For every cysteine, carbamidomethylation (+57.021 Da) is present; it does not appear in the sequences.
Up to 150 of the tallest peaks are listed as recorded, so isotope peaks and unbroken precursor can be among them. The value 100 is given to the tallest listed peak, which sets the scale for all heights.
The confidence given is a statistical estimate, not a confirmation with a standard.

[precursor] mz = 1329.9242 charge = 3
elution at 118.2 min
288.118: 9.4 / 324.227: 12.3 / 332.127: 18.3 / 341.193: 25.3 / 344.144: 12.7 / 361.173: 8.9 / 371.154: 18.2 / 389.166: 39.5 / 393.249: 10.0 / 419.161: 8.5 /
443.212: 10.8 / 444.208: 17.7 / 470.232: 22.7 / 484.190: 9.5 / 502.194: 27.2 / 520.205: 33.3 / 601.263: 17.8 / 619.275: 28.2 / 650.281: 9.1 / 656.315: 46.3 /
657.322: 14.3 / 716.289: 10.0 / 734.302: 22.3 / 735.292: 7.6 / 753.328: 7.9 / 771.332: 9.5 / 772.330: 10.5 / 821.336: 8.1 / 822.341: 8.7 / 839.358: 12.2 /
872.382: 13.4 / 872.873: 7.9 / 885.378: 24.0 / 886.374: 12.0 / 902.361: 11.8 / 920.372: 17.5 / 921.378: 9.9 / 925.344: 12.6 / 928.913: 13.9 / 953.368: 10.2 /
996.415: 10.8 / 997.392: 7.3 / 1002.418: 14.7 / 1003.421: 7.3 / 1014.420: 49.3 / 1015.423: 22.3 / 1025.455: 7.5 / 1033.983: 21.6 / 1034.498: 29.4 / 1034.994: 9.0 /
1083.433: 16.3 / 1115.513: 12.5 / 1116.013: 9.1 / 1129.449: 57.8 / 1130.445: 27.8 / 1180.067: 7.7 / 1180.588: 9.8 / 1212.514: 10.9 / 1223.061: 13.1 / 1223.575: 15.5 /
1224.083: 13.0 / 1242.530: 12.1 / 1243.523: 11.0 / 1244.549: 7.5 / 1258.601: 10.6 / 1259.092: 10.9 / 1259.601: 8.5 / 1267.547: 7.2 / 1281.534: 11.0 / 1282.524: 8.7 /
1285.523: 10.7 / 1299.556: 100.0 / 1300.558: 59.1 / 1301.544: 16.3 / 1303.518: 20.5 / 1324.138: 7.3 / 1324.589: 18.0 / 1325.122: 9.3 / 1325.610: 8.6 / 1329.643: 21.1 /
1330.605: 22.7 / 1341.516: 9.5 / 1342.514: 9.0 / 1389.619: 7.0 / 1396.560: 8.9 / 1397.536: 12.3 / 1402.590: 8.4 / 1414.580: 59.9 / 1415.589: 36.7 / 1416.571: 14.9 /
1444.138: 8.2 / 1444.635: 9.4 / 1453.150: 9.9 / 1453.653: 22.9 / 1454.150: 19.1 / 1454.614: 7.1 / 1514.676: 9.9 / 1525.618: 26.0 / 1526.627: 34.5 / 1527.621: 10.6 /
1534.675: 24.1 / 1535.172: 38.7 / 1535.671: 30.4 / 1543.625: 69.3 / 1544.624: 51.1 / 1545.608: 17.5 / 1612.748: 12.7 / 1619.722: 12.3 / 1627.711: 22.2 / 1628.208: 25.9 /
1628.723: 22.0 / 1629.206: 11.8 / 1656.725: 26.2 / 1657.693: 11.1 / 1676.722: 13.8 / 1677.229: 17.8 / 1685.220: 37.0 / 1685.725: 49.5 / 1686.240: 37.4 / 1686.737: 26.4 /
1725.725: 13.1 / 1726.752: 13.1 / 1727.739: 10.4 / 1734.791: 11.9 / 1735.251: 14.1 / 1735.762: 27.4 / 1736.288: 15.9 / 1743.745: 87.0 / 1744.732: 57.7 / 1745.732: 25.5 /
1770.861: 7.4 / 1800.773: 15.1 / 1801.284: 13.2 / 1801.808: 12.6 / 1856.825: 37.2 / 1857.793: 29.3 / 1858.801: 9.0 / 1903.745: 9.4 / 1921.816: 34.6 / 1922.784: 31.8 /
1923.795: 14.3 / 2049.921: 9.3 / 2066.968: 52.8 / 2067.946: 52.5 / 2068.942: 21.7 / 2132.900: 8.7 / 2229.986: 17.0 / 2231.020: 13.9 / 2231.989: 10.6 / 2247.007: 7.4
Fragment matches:
| m/z | ion |
|---|---|
| 341.193 | y3 +GHK |
| 470.232 | y4 +E |
| 656.315 | y5 +W |
| 771.332 | y6 +D |
| 885.378 | y7 +N |
| 1014.420 | y8 +E |
| 1129.449 | y9 +D |
| 1242.530 | y10 +L |
| 1299.556 | y11 +G |
| 650.281 | y11(2+) |
| 1414.580 | y12 +D |
| 772.330 | y13(2+) +E |
| 1656.725 | y14 +I |
| 1743.745 | y15 +S |
| 872.382 | y15(2+) |
| 1856.825 | y16 +I |
| 928.913 | y16(2+) |
| 2066.968 | y18 +PI |
| 1033.983 | y18(2+) |
| 2229.986 | y19 +Y |
| 1115.513 | y19(2+) |
| 1258.601 | y22(2+) +ASK |
| 1324.138 | y23(2+) +M |
| 1453.150 | y25(2+) +EE |
| 1534.675 | y26(2+) +Y |
| 1627.711 | y27(2+) +W |
| 1685.220 | y28(2+) +D |
| 1734.791 | y29(2+) +V |
| 389.166 | b4 |
| 520.205 | b5 +M |
| 619.275 | b6 +V |
| 734.302 | b7 +D |
| 920.372 | b8 +W |
| 1083.433 | b9 +Y |
| 1341.516 | b11 +EE |
| 1543.625 | b13 +MA |
| 1921.816 | b16 +SKY |
| 1223.061 | b21(2+) |
| 753.328 | y6-H2O |
| 996.415 | y8-H2O |
| 997.392 | y8-NH3 |
| 1281.534 | y11-H2O |
| 1396.560 | y12-H2O |
| 1397.536 | y12-NH3 |
| 1526.627 | y13-NH3 |
| 1725.725 | y15-H2O |
| 1726.752 | y15-NH3 |
| 2049.921 | y18-NH3 |
| 1025.455 | y18-NH3(2+) |
| 1444.138 | y25-H2O(2+) |
| 1676.722 | y28-NH3(2+) |
| 371.154 | b4-H2O |
| 502.194 | b5-H2O |
| 601.263 | b6-H2O |
| 716.289 | b7-H2O |
| 902.361 | b8-H2O |
| 1525.618 | b13-H2O |
| 1903.745 | b16-H2O |
| 1657.693 | b29-H2O(2+) |
| 361.173 | a4 |
| 288.118 | internal SAE |
| 324.227 | internal PII |
| 332.127 | internal AEM |
| 657.322 | y5 iso1 |
| 886.374 | y7 iso1 |
| 921.378 | b8 iso1 |
| 1015.423 | y8 iso1 |
| 1116.013 | y19(2+) iso1 |
| 1130.445 | y9 iso1 |
| 1243.523 | y10 iso1 |
| 1259.092 | y22(2+) iso1 |
| 1259.601 | y22(2+) iso2 |
| 1300.558 | y11 iso1 |
| 1342.514 | b11 iso1 |
| 1415.589 | y12 iso1 |
| 1444.635 | y25-H2O(2+) iso1 |
| 1453.653 | y25(2+) iso1 |
| 1454.150 | y25(2+) iso2 |
| 1527.621 | y13-NH3 iso1 |
| 1535.172 | y26(2+) iso1 |
| 1535.671 | y26(2+) iso2 |
| 1544.624 | b13 iso1 |
| 1628.208 | y27(2+) iso1 |
| 1628.723 | y27(2+) iso2 |
| 1677.229 | y28-NH3(2+) iso1 |
| 1685.725 | y28(2+) iso1 |
| 1686.240 | y28(2+) iso2 |
| 1686.737 | y28(2+) iso3 |
Potential peptides:
* TSAEMVDWYEEMASKYPIISIEDGLDENDWEGHK [0.99]
Modifications: none; Formula: C175H255N41O62S2; Monoisotopic mass: 3986.7503 Da; Matched intensity: 69%; Cleavages seen: 25 of 33; From protein: Enolase (eno, A0ABN3ZFQ3); Residues: 266-299; Stretches of unproven order: T1-E4, S14-K15, P17-I18, G32-K34

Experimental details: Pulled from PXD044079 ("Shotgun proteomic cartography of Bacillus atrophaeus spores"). Sample source (organism): Bacillus atrophaeus ATCC 9372. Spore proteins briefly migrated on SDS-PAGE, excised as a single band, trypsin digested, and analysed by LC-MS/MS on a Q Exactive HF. Conditions of this sample: strain: ATCC 9372; material: spores; extract: SDS-PAGE single band, trypsin digest. Peptides were generated by digestion with trypsin. Instrument: Q Exactive HF.